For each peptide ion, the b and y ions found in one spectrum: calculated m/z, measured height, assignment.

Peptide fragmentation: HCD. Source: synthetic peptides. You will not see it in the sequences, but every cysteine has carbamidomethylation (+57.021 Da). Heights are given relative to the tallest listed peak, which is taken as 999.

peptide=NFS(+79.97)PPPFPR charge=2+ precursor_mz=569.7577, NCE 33
m/z:175.119; height:60; ion:y_1
m/z:262.119; height:130; ion:b_2
m/z:272.172; height:80; ion:y_2
m/z:307.176; height:160; ion:y_5^2
m/z:355.703; height:330; ion:y_6^2
m/z:419.240; height:20; ion:y_3
m/z:429.117; height:100; ion:b_3
m/z:516.293; height:480; ion:y_4
m/z:613.346; height:569; ion:y_5
m/z:710.398; height:999; ion:y_6
m/z:877.397; height:40; ion:y_7

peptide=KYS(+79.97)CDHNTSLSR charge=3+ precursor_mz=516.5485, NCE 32
m/z:175.119; height:260; ion:y_1
m/z:262.151; height:120; ion:y_2
m/z:292.166; height:160; ion:b_2
m/z:375.235; height:170; ion:y_3
m/z:407.712; height:330; ion:y_7^2
m/z:436.144; height:260; ion:b_6^2
m/z:462.267; height:549; ion:y_4
m/z:493.165; height:100; ion:b_7^2
m/z:545.241; height:100; ion:y_9^2
m/z:563.315; height:799; ion:y_5
m/z:677.358; height:999; ion:y_6
m/z:929.444; height:60; ion:y_8

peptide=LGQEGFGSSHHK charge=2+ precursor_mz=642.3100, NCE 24
m/z:147.113; height:190; ion:y_1
m/z:284.172; height:430; ion:y_2
m/z:299.171; height:370; ion:b_3
m/z:421.231; height:150; ion:y_3
m/z:428.214; height:410; ion:b_4
m/z:485.235; height:110; ion:b_5
m/z:493.228; height:140; ion:y_9^2
m/z:508.263; height:100; ion:y_4
m/z:557.257; height:689; ion:y_10^2
m/z:569.257; height:220; ion:b_11^2
m/z:585.768; height:779; ion:y_11^2
m/z:595.295; height:150; ion:y_5
m/z:632.304; height:170; ion:b_6
m/z:652.316; height:699; ion:y_6
m/z:799.385; height:280; ion:y_7
m/z:856.406; height:999; ion:y_8
m/z:985.449; height:569; ion:y_9
m/z:1000.448; height:290; ion:b_10
m/z:1137.507; height:240; ion:b_11
m/z:1170.529; height:90; ion:y_11

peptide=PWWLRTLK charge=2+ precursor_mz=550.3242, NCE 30
m/z:147.113; height:130; ion:y_1
m/z:260.197; height:20; ion:y_2
m/z:284.139; height:539; ion:b_2
m/z:361.245; height:20; ion:y_3
m/z:370.206; height:20; ion:b_5^2
m/z:408.758; height:20; ion:y_6^2
m/z:420.729; height:60; ion:b_6^2
m/z:470.219; height:60; ion:b_3
m/z:477.271; height:40; ion:b_7^2
m/z:501.798; height:240; ion:y_7^2
m/z:517.346; height:80; ion:y_4
m/z:630.430; height:230; ion:y_5
m/z:739.404; height:20; ion:b_5
m/z:816.509; height:999; ion:y_6
m/z:840.452; height:40; ion:b_6
m/z:953.536; height:100; ion:b_7
m/z:1002.588; height:360; ion:y_7

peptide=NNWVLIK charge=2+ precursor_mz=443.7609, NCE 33
m/z:147.113; height:999; ion:y_1
m/z:229.093; height:206; ion:b_2
m/z:260.197; height:970; ion:y_2
m/z:373.281; height:940; ion:y_3
m/z:415.172; height:118; ion:b_3
m/z:472.349; height:881; ion:y_4
m/z:658.429; height:264; ion:y_5
m/z:772.472; height:88; ion:y_6

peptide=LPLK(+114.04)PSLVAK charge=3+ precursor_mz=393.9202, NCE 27
m/z:147.113; height:210; ion:y_1
m/z:211.144; height:260; ion:b_2
m/z:215.655; height:20; ion:y_4^2
m/z:218.150; height:340; ion:y_2
m/z:283.687; height:150; ion:b_4^2
m/z:307.697; height:230; ion:y_6^2
m/z:317.218; height:400; ion:y_3
m/z:324.228; height:60; ion:b_3
m/z:332.213; height:20; ion:b_5^2
m/z:375.729; height:50; ion:b_6^2
m/z:428.766; height:100; ion:y_7^2
m/z:430.302; height:160; ion:y_4
m/z:485.308; height:100; ion:y_8^2
m/z:517.334; height:250; ion:y_5
m/z:533.835; height:589; ion:y_9^2
m/z:566.366; height:140; ion:b_4
m/z:614.387; height:999; ion:y_6
m/z:750.451; height:90; ion:b_6
m/z:856.525; height:90; ion:y_7
m/z:863.535; height:40; ion:b_7
m/z:969.609; height:30; ion:y_8

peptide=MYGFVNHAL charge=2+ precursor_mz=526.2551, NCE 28
m/z:132.102; height:30; ion:y_1
m/z:203.139; height:10; ion:y_2
m/z:295.111; height:260; ion:b_2
m/z:340.198; height:140; ion:y_3
m/z:350.692; height:10; ion:y_6^2
m/z:352.133; height:150; ion:b_3
m/z:425.189; height:20; ion:b_7^2
m/z:454.241; height:160; ion:y_4
m/z:460.735; height:70; ion:y_8^2
m/z:499.201; height:20; ion:b_4
m/z:553.309; height:170; ion:y_5
m/z:700.378; height:110; ion:y_6
m/z:757.399; height:999; ion:y_7
m/z:920.462; height:350; ion:y_8

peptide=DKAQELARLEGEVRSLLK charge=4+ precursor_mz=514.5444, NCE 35
m/z:147.113; height:433; ion:y_1
m/z:244.129; height:216; ion:b_2
m/z:260.197; height:72; ion:y_2
m/z:315.166; height:103; ion:b_3
m/z:358.245; height:598; ion:y_6^2
m/z:443.225; height:21; ion:b_4
m/z:451.277; height:62; ion:y_8^2
m/z:456.749; height:21; ion:b_8^2
m/z:457.609; height:21; ion:y_12^3
m/z:460.313; height:10; ion:y_4
m/z:495.303; height:103; ion:y_13^3
m/z:513.291; height:10; ion:b_9^2
m/z:515.798; height:21; ion:y_9^2
m/z:538.318; height:113; ion:y_14^3
m/z:561.632; height:51; ion:b_15^3
m/z:572.267; height:21; ion:b_5
m/z:577.812; height:31; ion:b_10^2
m/z:581.004; height:247; ion:y_15^3
m/z:599.327; height:268; ion:b_16^3
m/z:604.683; height:999; ion:y_16^3
m/z:606.323; height:21; ion:b_11^2
m/z:637.022; height:278; ion:b_17^3
m/z:647.381; height:21; ion:y_17^3
m/z:650.391; height:10; ion:y_11^2
m/z:670.844; height:82; ion:b_12^2
m/z:685.909; height:51; ion:y_12^2
m/z:742.451; height:93; ion:y_13^2
m/z:806.973; height:268; ion:y_14^2
m/z:871.002; height:21; ion:y_15^2
m/z:898.487; height:51; ion:b_16^2

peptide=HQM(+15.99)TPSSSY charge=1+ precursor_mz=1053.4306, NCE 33
m/z:266.125; height:999; ion:b_2
m/z:413.160; height:310; ion:b_3
m/z:514.208; height:649; ion:b_4
m/z:540.230; height:889; ion:y_5
m/z:641.278; height:210; ion:y_6
m/z:785.325; height:90; ion:b_7
m/z:872.357; height:80; ion:b_8

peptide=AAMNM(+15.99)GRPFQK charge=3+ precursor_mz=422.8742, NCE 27
m/z:143.081; height:200; ion:b_2
m/z:147.113; height:130; ion:y_1
m/z:274.122; height:10; ion:b_3
m/z:275.171; height:20; ion:y_2
m/z:366.711; height:30; ion:y_6^2
m/z:440.229; height:90; ion:y_7^2
m/z:497.250; height:559; ion:y_8^2
m/z:519.293; height:90; ion:y_4
m/z:562.771; height:999; ion:y_9^2
m/z:598.289; height:440; ion:y_10^2
m/z:732.415; height:100; ion:y_6
m/z:879.451; height:50; ion:y_7
m/z:993.493; height:30; ion:y_8